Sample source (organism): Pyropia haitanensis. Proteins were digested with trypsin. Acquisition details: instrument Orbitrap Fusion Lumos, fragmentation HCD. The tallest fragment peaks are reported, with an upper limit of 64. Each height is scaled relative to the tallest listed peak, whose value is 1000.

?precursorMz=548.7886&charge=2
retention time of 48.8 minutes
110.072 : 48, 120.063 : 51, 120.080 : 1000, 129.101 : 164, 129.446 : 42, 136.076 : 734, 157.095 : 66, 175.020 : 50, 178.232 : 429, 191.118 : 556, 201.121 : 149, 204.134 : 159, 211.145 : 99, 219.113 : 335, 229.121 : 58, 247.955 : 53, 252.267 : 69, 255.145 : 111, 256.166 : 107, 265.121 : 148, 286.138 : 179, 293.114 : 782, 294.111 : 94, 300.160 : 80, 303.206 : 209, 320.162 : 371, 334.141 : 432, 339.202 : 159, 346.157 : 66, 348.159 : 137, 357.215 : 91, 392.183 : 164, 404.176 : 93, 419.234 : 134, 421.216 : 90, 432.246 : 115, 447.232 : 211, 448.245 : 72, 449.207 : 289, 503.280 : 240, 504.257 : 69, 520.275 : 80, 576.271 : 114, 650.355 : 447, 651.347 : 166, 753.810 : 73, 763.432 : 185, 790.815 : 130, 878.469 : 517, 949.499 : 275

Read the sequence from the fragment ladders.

The precursor is at m/z 548.7886, its charge is 2+, and its neutral mass is 1095.563 Da.

y series | from C-terminus | start H2O + H+ (19.018):
y2 204.134: +185.116 = a gap that may be G + K (this step gives no order)
y3 303.206: +99.072 = V
y4 432.246: +129.040 = E
y5 503.280: +71.034 = A
y6 650.355: +147.075 = F
y7 763.432: +113.077 = L/I
y8 878.469: +115.037 = D
y9 949.499: +71.030 = A
From the last y ion up to MH+: 147.07 = F

b ladder, starting at 1.007 for a proton, read from the N-terminus:
b2 219.113: +218.106 = a gap that may be A + F (this step gives no order)
b3 334.141: +115.028 = D
b4 447.232: +113.091 = L/I

So far the sequence reads FADLFAEV<gap 185.116>, with masses in place of the unread parts. Each L may be isoleucine.

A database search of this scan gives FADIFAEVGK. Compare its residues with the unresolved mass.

185.116: GK, 185.116 by calculation
The peptide's calculated mass is 1095.560 Da.

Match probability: 99%
Fragment assignments:
120.080 immonium F
129.101 y_1-H2O
191.118 a_2
204.134 y_2
219.113 b_2
286.138 int. EVG
303.206 y_3
334.141 b_3
348.159 int. FAE
432.246 y_4
447.232 b_4
503.280 y_5
576.271 b_5-H2O
650.355 y_6
763.432 y_7
878.469 y_8
949.499 y_9